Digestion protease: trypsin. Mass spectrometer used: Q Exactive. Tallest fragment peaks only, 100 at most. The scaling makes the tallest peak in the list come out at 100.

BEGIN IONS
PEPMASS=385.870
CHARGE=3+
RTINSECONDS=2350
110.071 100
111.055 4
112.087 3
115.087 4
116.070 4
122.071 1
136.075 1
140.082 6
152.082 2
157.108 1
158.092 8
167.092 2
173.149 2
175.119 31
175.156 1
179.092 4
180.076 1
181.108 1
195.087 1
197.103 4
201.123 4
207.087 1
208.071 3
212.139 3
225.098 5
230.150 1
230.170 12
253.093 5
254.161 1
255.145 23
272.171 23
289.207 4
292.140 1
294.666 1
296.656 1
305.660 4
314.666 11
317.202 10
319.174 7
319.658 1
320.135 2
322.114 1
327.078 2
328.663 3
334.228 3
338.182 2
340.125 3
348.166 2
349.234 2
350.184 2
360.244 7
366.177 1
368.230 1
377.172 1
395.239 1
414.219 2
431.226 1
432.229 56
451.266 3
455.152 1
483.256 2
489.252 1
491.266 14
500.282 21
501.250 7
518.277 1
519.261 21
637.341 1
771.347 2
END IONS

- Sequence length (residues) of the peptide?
  8 amino acid residues.

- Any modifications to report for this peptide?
  Yes (a TMT 6/10/11-plex tag on the N-terminus).

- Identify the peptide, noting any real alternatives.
  (tmt)-SDSHDIPR
Probability: 99%

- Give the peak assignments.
  - 110.071: H immonium
- 432.229: b2
- 175.119: y1
- 272.171: y2
- 255.145: y2-NH3
- 519.261: b3
- 500.282: y4
- 491.266: a3
- 230.170: whole tag
- 317.202: b1
- 158.092: y1-NH3
- 501.250: b3-H2O
- 319.174: y5 2+
- 225.098: internal SH
- 253.093: internal HD
- 289.207: a1
- 197.103: internal SH-CO
- 328.663: b4 2+
- 112.087: R-NH3 immonium
- 340.125: internal DSH
- 414.219: b2-H2O
- 483.256: y4-NH3
- 771.347: b5
- 368.230: y3-NH3
- 322.114: internal DSH-H2O
- 377.172: b5-H2O 2+
- 319.658: b4-H2O 2+
- 207.087: internal SH-H2O
- 157.108: y1-H2O
- 366.177: internal HDI
- 254.161: y2-H2O
- 455.152: internal DSHD
- 637.341: y5

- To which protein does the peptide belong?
  Heme A synthase COX15 (COX15, Q7KZN9), residues 210 to 217.